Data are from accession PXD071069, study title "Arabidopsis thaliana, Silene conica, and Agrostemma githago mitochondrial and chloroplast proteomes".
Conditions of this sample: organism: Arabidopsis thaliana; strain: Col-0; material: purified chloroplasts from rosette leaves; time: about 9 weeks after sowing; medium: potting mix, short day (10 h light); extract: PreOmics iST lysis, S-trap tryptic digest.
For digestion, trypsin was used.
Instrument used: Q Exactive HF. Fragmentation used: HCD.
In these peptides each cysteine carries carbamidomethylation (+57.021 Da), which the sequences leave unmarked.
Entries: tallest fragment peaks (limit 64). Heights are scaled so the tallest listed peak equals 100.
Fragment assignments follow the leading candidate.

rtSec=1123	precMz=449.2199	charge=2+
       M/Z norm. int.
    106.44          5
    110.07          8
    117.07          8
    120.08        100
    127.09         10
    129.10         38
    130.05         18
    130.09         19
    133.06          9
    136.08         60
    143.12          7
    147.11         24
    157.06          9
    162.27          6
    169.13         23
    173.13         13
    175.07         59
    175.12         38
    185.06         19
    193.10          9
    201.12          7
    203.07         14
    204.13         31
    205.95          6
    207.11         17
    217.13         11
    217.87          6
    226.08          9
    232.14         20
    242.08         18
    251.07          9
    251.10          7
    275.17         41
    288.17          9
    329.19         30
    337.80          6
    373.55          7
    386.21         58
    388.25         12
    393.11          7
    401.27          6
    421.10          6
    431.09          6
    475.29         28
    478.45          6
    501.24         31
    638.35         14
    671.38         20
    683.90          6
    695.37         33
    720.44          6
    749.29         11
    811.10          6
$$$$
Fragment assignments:
y1 147.11
y2 204.13
y3 275.17
y4 388.25
y5 475.29
y6 638.35
y7 695.37
b2 203.07
y1-H2O 129.10
y1-NH3 130.09
b2-H2O 185.06
b3-H2O 242.08
a2 175.07
immonium Y 136.08
Suggested sequence: DSGYSIAGK, 99%
Calculated monoisotopic mass: 896.4240 Da | Precursor error: +1.4 ppm | Bond coverage: 7 of 8